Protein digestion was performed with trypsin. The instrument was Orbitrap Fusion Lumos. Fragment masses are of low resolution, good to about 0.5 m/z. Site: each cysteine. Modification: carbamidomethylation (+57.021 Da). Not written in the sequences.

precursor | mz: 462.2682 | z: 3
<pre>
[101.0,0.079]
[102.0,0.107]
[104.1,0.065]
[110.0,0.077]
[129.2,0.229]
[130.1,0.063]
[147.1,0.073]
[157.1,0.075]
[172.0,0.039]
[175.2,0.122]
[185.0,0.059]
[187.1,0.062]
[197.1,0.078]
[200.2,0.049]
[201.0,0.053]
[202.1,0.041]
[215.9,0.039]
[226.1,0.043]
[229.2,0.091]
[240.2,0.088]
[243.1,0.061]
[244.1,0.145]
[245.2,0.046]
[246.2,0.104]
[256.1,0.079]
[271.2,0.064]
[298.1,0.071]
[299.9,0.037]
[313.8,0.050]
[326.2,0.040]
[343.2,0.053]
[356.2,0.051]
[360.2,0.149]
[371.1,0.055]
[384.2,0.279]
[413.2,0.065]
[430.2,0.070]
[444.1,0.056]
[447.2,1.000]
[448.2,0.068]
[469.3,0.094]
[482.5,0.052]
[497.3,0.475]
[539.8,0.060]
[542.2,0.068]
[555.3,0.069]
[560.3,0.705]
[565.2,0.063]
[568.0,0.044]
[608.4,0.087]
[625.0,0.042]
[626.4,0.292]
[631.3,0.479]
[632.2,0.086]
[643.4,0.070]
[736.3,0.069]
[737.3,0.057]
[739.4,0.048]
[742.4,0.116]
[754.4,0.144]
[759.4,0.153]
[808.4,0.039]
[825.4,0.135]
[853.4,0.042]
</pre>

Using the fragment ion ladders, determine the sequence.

The precursor ion (m/z 462.2682, charge 3+) has a neutral mass of 1383.783 Da.

Here is the y series, read from the C-terminus and starting from water plus a proton (19.018):
y1 175.2: +156.2 = R
y2 246.2: +71.0 = A
y3 360.2: +114.0 = N
y4 447.2: +87.0 = S
y5 560.3: +113.1 = L/I
y6 631.3: +71.0 = A
y7 759.4: +128.1 = K/Q
From the end of the y ladder to the whole peptide (MH+): 625.4 = residues left unassigned

b series, read from the N-terminus, beginning at a proton (1.007):
b2 200.2: +199.2 = a gap that could be A + K/Q
b3 271.2: +71.0 = A
b4 384.2: +113.0 = L/I
b5 497.3: +113.1 = L/I
b6 626.4: +129.1 = E
b7 754.4: +128.0 = K/Q
b8 825.4: +71.0 = A

So far the sequence reads [199.2]ALLE(K/Q)ALSNAR, with masses in place of the unread parts. Each L may be isoleucine.

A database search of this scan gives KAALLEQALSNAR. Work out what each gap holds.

Gap 199.2 -> KA (199.132)
Total: 1383.783 Da calculated, 1383.783 Da from the precursor.

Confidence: 99%
Fragment ions: {"y1-H2O": 157.1, "y1": 175.2, "b2": 200.2, "a3": 243.1, "y2": 246.2, "b3": 271.2, "b6^2": 313.8, "y3-NH3": 343.2, "y3": 360.2, "b4": 384.2, "y4-NH3": 430.2, "y4": 447.2, "y4 M+1": 448.2, "a5": 469.3, "b5": 497.3, "y5": 560.3, "b6-H2O": 608.4, "b6": 626.4, "y6": 631.3, "y6 M+1": 632.2, "y7-NH3": 742.4, "b7": 754.4, "y7": 759.4, "b8": 825.4}